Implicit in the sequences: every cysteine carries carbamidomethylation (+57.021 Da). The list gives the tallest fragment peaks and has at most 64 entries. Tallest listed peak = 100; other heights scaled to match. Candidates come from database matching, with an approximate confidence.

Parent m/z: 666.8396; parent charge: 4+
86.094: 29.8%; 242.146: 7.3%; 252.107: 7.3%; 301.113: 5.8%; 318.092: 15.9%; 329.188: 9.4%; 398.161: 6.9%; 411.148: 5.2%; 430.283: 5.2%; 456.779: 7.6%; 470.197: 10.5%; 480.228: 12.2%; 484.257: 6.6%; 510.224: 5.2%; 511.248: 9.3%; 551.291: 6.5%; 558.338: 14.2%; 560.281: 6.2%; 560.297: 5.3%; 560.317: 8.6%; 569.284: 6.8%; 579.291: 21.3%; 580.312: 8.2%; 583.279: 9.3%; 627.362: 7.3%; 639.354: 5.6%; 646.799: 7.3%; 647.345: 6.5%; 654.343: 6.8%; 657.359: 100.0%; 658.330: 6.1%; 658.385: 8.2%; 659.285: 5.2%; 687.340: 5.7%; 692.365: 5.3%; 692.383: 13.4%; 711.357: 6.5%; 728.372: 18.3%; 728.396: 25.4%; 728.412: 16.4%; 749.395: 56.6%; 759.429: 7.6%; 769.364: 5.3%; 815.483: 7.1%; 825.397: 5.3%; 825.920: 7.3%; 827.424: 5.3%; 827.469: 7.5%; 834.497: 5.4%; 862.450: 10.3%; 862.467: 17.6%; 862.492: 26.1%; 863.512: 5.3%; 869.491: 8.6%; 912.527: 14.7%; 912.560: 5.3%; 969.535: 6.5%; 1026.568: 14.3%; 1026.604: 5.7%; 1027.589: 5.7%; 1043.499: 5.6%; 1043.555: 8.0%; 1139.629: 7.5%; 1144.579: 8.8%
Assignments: y(5) (560.30) | y(6) +P (657.36) | y(6)(2+) (329.19) | y(7) +A (728.40) | y(8) +V (827.47) | y(10) +DT (1043.56) | y(11) +T (1144.58) | b(2) +HN (252.11) | b(4) +VE (480.23) | b(5) +V (579.29) | b(6) +L (692.37) | b(7) +G (749.40) | b(8) +I (862.47) | y(6)-H2O (639.35) | y(7)-NH3 (711.36) | b(11)-H2O(2+) (580.31) | internal GEN (301.11) | internal SDD (318.09) | internal PGENL (511.25) | immonium L/I (86.09)
Candidates:
1) HNVEVLGILSDDVETDTVAPGENLK: 0.99
Modifications: none
Chemical formula: C114H186N30O43
Theoretical neutral mass: 2663.3290 Da
Matched intensity: 50%
Bonds covered: 12 of 24
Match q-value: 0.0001
Protein: Eukaryotic peptide chain release factor GTP-binding subunit ERF3A (GSPT1, P15170)
Position in protein: 339-363
Taxon: Homo sapiens
Measured neutral mass: 2663.329 Da
Residues the ladder does not order: H1-N2, V3-E4, L9-E14, D16-T17, G21-K25

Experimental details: Taxon: Homo sapiens. Recorded for this sample: material: induced pluripotent stem cells; strain: 32R1-P32. For digestion, trypsin was used. Recorded on TripleTOF 5600.